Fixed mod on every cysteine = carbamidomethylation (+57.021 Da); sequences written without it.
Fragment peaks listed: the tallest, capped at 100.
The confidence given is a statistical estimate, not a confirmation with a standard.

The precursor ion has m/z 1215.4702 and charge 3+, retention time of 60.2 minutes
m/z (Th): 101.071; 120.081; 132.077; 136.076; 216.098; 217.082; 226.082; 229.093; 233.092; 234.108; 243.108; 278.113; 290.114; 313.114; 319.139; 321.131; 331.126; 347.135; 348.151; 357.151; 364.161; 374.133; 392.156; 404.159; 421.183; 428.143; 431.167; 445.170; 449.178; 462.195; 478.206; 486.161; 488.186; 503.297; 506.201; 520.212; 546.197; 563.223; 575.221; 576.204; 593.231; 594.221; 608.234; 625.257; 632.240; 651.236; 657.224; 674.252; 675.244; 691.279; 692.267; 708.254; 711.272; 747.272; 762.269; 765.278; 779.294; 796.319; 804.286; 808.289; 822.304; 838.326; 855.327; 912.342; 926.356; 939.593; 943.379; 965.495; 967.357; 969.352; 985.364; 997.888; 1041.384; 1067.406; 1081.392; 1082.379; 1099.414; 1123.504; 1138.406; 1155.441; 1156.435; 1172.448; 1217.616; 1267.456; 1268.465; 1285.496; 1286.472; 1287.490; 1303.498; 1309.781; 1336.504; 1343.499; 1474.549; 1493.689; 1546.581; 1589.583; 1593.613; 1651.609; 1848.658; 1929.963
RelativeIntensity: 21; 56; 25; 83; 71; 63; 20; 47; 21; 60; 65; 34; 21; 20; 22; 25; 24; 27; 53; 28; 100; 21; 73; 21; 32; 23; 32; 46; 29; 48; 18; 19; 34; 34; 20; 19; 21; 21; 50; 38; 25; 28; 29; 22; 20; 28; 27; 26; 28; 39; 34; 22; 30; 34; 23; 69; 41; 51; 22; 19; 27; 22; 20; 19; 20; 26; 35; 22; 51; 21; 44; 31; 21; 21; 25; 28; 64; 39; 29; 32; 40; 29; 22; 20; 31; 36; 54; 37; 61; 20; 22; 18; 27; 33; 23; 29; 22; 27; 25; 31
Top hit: GGGGYGGSGDGYNGFGNDGSNFGGGGSYNDFGNYNNQS
Confidence: confident
Modifications: none | Precursor mass error: +2.3 ppm | Share of listed intensity explained: 65% | Backbone bonds with an ion: 21 of 37 | Order not fixed by the main ion series: G9-D10, G16-N17, G19-G23, G24-Y28, N29-D30, G32-N33, Q37-S38
Peak labels:
Q immonium 101.071
F immonium 120.081
Y immonium 136.076
y2-H2O+ 216.098
y2-NH3+ 217.082
b4+ 229.093
y2+ 234.108
int. NQ 243.108
int. YN 278.113
int. NGF 319.139
y3-NH3+ 331.126
y3+ 348.151
int. NNQ 357.151
a5+ 364.161
int. NDGS 374.133
b5+ 392.156
a6+ 421.183
b6-H2O+ 431.167
y4-NH3+ 445.170
b6+ 449.178
y4+ 462.195
a7+ 478.206
b7-H2O+ 488.186
b7+ 506.201
int. YNNQ 520.212
b8-H2O+ 575.221
b8+ 593.231
y5-NH3+ 608.234
y5+ 625.257
b9-H2O+ 632.240
b10-H2O+ 747.272
b10+ 765.278
y7-NH3+ 779.294
y7+ 796.319
b11-H2O+ 804.286
b11+ 822.304
y8-NH3+ 926.356
y8+ 943.379
b12-H2O+ 967.357
b12+ 985.364
y9-NH3+ 1041.384
b13-H2O+ 1081.392
b13-NH3+ 1082.379
b13+ 1099.414
b14-H2O+ 1138.406
y10-NH3+ 1155.441
b14+ 1156.435
y10+ 1172.448
b15-H2O+ 1285.496
b15-NH3+ 1286.472
b15+ 1303.498
b16-NH3+ 1343.499
b17+ 1474.549
b18+ 1589.583
y15+ 1593.613

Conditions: The origin of the sample is Homo sapiens. Sample details: strain: Jurkat; extract: K-GG peptide immunoprecipitation; method: SILAC triple labelling (light/medium/heavy), basic reversed-phase fractionation; fraction: basic reversed-phase fraction 5. Which fragmentation method? HCD.